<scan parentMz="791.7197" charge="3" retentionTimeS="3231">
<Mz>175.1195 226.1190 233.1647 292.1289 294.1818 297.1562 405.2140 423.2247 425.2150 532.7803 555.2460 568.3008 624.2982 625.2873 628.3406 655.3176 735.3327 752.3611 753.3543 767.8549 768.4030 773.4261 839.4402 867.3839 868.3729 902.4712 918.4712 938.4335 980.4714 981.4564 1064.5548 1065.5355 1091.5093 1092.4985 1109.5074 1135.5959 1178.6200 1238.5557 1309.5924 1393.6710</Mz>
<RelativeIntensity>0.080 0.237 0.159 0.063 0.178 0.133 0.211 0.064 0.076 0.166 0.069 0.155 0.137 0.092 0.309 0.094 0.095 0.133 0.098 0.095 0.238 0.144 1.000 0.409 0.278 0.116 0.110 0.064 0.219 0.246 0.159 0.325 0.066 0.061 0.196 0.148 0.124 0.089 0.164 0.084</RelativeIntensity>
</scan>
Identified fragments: [(226.12, "internal PQ"), (233.16, "a2"), (294.18, "y2"), (297.16, "internal APQ"), (405.21, "y3-H2O"), (423.22, "y3"), (532.78, "b9(2+)"), (568.30, "b10(2+)"), (624.30, "y5"), (655.32, "b5"), (735.33, "y6-NH3"), (752.36, "y6"), (767.85, "y13(2+)"), (768.40, "b6"), (839.44, "b7"), (867.38, "y7"), (980.47, "y8"), (1064.55, "b9"), (1091.51, "y9-H2O"), (1092.50, "y9-NH3"), (1109.51, "y9"), (1135.60, "b10"), (1238.56, "y10"), (1309.59, "y11"), (1393.67, "b12")]
Suggested sequence: FLQEHLAPQAQ[+0.9840]EIDQSNEFK (98%)
Modified residues: deamidation on Q11; Molecular formula: C105H157N27O36; Share of listed intensity explained: 68%; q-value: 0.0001; Source protein: Isovaleryl-CoA dehydrogenase, mitochondrial (IVD, Q3SZI8); Measured neutral mass: 2372.137 Da; Stretches of unproven order: F1-H5, P8-Q9, S16-N17, F19-K20

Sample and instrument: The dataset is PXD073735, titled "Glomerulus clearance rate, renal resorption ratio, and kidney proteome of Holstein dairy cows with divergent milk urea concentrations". The sample was taken from Bos taurus. Recorded for this sample: strain: German Holstein; material: kidney cortex and medulla; medium: total mixed ration, 15% crude protein. Digested with trypsin. Instrument for these spectra: Q Exactive HF.